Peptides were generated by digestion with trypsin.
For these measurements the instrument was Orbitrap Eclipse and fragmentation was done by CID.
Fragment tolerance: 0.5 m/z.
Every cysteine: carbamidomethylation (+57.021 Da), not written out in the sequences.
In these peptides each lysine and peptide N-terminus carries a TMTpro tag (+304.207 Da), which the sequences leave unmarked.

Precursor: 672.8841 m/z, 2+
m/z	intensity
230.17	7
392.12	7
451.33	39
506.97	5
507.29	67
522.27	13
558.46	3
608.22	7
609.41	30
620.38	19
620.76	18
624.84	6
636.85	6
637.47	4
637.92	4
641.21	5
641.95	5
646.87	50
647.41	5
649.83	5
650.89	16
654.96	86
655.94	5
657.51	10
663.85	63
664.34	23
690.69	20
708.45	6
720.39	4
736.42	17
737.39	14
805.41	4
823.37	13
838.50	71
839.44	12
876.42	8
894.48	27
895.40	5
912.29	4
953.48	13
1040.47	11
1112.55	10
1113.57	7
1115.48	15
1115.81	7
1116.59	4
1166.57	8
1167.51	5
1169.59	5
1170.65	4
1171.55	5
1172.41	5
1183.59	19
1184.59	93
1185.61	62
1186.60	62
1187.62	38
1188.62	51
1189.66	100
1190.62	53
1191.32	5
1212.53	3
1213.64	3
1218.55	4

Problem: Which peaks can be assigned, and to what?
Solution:
451.33,y1+
522.27,y2+
609.41,y3+
838.50,y5+
953.48,y6+
392.12,b1+
507.29,b2+
608.22,b3+
736.42,b4+
823.37,b5+
894.48,b6+
720.39,y4-NH3+
805.41,b5-H2O+
876.42,b6-H2O+
708.45,a4+
663.85,precursor-H2O++
839.44,y5+ isotope
895.40,b6+ isotope

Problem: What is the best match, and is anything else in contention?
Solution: SDTQSAK [99%]